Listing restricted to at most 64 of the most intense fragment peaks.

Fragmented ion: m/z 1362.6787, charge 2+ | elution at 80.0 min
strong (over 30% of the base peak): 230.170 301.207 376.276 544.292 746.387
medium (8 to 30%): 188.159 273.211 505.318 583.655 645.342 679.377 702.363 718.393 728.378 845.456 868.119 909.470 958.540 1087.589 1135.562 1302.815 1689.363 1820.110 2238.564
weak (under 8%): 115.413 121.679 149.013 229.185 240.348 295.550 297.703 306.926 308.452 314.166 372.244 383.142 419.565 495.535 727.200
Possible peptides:
* [+229.1629]-AAGDTTVIENSDVSPETESSEK[+229.1629] (confidence 99%)
Molecular formula: C107[13C]8H188N26[15N]2O47 | Calculated mass: 2723.3391 Da | Precursor error: +1.4 ppm | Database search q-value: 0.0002 | Source protein: Kinectin (KTN1, Q86UP2) | Protein positions: 1300-1321 | Organism: Homo sapiens | Observed mass: 2723.343 Da
Fragment ions: whole tag 230.170 | b4 544.292 | b6 746.387 | b1 301.207 | y1 376.276 | b7 845.456 | y8 1135.562 | a6 718.393 | a1 273.211 | y4 679.377 | y6 909.470 | b5 645.342 | b8 958.540 | b9 1087.589 | y2 505.318 | b6-H2O 728.378 | b2 372.244

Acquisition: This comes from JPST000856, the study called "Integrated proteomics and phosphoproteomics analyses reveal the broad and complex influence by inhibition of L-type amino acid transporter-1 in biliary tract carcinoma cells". Origin (species): Homo sapiens. The sample: strain: KKU-213; material: biliary tract cancer cells; extract: whole proteome. Digestion protease: trypsin. Measured on Q Exactive.